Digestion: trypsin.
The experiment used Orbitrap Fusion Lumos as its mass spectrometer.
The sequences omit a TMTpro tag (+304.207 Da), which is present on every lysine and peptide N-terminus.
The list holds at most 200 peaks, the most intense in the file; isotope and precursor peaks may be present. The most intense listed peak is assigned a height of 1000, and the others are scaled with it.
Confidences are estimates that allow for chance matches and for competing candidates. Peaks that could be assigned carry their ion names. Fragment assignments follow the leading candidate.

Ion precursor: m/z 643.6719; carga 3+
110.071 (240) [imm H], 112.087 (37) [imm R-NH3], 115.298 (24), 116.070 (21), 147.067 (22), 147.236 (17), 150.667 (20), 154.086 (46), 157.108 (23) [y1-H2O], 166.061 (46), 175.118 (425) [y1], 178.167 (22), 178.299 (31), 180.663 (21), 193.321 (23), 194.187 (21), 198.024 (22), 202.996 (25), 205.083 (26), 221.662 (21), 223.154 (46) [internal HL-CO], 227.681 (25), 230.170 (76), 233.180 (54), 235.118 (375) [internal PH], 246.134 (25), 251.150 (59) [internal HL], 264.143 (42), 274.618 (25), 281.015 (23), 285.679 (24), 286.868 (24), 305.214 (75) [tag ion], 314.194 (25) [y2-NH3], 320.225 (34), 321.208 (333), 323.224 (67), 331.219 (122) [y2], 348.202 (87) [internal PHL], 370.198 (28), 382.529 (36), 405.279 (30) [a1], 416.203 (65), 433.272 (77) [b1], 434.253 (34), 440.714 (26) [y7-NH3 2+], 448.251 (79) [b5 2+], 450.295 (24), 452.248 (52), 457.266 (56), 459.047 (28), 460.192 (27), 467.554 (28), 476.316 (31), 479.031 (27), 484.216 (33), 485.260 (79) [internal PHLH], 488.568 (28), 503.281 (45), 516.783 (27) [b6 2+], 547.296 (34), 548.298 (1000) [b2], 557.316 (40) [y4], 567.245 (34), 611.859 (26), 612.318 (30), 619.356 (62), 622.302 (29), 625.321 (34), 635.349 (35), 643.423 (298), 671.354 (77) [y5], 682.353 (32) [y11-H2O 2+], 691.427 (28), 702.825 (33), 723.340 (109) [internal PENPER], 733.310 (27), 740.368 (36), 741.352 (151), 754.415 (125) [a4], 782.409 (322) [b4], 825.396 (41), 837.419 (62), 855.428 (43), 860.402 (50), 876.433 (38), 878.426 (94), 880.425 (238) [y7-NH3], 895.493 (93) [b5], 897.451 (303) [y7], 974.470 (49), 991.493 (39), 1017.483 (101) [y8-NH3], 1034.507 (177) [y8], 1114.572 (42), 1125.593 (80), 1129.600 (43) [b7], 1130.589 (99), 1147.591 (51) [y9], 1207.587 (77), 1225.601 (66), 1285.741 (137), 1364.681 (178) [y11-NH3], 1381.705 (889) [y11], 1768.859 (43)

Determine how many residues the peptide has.
It has 13 residues.

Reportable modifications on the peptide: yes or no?
Nope.

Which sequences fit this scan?
QDPHLHPENPERR (prob. 0.99)

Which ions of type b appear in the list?
b1, b2, b4, b5, b6 and b7.